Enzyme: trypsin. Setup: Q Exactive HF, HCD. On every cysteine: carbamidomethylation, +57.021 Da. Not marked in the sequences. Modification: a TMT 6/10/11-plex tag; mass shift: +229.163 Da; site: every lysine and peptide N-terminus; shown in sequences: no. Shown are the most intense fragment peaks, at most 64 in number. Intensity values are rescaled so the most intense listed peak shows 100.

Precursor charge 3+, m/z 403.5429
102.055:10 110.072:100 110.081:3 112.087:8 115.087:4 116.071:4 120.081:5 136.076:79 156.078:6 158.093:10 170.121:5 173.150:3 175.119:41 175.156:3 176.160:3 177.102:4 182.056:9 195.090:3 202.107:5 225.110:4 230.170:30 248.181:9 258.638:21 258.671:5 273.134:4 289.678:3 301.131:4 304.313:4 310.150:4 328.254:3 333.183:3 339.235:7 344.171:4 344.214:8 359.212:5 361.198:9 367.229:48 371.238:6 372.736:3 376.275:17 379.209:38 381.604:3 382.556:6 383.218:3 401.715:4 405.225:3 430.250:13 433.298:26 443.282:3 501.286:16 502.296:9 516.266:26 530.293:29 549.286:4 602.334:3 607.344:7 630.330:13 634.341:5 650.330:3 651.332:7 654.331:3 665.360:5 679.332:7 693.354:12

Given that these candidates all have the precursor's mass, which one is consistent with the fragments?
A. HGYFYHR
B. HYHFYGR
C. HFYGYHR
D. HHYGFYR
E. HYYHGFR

HYYHGFR, candidate E. Matched b and y fragment ions: 2 for A, 4 for B, 2 for C, 2 for D and 8 for E.

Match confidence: 98%
Marked peaks:
175.119	y1
379.209	y3
516.266	y4
258.638	y4^2+
679.332	y5
367.229	b1
530.293	b2
693.354	b3
158.093	y1-NH3
361.198	y3-H2O
339.235	a1
502.296	a2
665.360	a3
195.090	internal HG
273.134	internal YH-CO
301.131	internal YH
110.072	imm(H)
112.087	imm(R-NH3)
120.081	imm(F)
136.076	imm(Y)
230.170	cleaved tag